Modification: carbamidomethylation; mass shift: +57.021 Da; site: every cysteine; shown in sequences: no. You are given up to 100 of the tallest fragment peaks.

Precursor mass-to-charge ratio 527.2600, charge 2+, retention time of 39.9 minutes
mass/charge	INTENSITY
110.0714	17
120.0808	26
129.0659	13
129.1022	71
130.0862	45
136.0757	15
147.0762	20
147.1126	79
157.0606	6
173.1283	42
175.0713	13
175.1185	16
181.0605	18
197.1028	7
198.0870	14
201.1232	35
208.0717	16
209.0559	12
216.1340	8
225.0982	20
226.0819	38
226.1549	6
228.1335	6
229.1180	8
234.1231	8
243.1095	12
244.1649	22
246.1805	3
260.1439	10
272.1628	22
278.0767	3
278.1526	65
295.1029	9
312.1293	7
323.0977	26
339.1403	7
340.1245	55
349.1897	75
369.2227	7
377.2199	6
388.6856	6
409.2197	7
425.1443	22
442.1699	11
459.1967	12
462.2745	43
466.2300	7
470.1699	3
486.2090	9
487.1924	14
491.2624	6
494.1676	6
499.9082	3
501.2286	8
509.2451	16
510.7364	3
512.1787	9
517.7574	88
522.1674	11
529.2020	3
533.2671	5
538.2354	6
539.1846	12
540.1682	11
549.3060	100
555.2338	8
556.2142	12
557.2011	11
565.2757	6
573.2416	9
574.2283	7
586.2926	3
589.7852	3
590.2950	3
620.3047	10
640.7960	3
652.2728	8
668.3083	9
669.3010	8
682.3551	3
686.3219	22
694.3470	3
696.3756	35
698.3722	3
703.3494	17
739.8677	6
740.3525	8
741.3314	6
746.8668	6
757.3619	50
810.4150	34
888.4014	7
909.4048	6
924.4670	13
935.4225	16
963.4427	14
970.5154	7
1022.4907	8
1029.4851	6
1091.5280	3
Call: QNNFSLAMK selected as M+1 (prob. 0.90)
Explained intensity: 61%; Cleavages seen: 8 of 8; From protein: DNA-dependent protein kinase catalytic subunit (PRKDC, P78527); Protein's organism: Homo sapiens; Precursor neutral mass: 1052.505 Da (M+1 peak); Order taken from the database: none
Ion assignments:
y5: 549.3060
prec-H2O 2+: 517.7574
y1: 147.1126
y3: 349.1897
y1-H2O: 129.1022
y2: 278.1526
b3-NH3: 340.1245
b7-H2O: 757.3619
y1-NH3: 130.0862
y4: 462.2745
int(SL-CO): 173.1283
b2-NH3: 226.0819
int(SL): 201.1232
y6: 696.3756
y7: 810.4150
imm. F: 120.0808
int(SLA): 272.1628
b6-H2O: 686.3219
b2-H2O: 225.0982
b4-NH3: 487.1924
y8: 924.4670
b2: 243.1095
y2-H2O: 260.1439
b5-H2O: 573.2416
b4-H2O: 486.2090
b3-H2O: 339.1403
b8-H2O: 888.4014
b5-NH3: 574.2283

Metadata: The sample material stems from Homo sapiens. Digestion enzyme: trypsin. The data were collected using HCD fragmentation.